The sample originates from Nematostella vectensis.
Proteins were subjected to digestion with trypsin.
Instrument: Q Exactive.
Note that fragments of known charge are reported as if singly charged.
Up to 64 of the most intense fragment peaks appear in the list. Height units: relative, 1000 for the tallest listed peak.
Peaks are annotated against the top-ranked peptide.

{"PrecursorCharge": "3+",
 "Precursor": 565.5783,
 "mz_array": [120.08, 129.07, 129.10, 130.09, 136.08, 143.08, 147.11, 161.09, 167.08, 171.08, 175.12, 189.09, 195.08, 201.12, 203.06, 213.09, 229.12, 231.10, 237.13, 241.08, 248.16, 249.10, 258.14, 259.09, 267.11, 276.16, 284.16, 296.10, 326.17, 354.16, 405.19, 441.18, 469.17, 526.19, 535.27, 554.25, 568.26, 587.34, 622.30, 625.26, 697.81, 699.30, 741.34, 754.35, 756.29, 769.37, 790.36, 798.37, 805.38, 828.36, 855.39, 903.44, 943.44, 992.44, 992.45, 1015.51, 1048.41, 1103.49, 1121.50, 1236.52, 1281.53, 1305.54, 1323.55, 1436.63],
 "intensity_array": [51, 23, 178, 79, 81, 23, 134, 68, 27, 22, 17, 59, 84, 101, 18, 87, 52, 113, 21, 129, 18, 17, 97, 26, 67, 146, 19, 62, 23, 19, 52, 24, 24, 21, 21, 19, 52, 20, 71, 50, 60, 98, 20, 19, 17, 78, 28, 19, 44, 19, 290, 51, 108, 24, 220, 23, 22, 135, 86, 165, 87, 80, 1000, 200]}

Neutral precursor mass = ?
1693.713 Da [(m/z − 1.00728) × 3].

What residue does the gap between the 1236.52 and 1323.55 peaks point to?
Gap: 87.03 | Match: serine (S) | Residue mass: 87.03

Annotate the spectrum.
y1 +K (147.11), y2 +E (276.16), y3 +E (405.19), y4 +Y (568.26), y5 +M (699.30), y6 +V (798.37), y7 +G (855.39), y8 +H (992.45), y9 +E (1121.50), y10 +D (1236.52), y11 +S (1323.55), y12 +I (1436.63), b2 +EE (259.09), y1-H2O (129.10), y1-NH3 (130.09), y2-H2O (258.14), y9-H2O (1103.49), y11-H2O (1305.54), b2-H2O (241.08), b3-H2O (354.16), a2 (231.10), internal IS (201.12), internal SD (203.06), internal EH-H2O (249.10), internal EH (267.11), internal SDEH (469.17), Y immonium (136.08)

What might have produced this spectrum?
EEISDEHGVMYEEK (very high, 99%)

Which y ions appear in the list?
y1, y2, y3, y4, y5, y6, y7, y8, y9, y10, y11 and y12.

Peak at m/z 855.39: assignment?
At m/z 855.39: y7, corresponding to the last 7 residues (GVMYEEK), charge 1+.

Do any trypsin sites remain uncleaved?
Zero.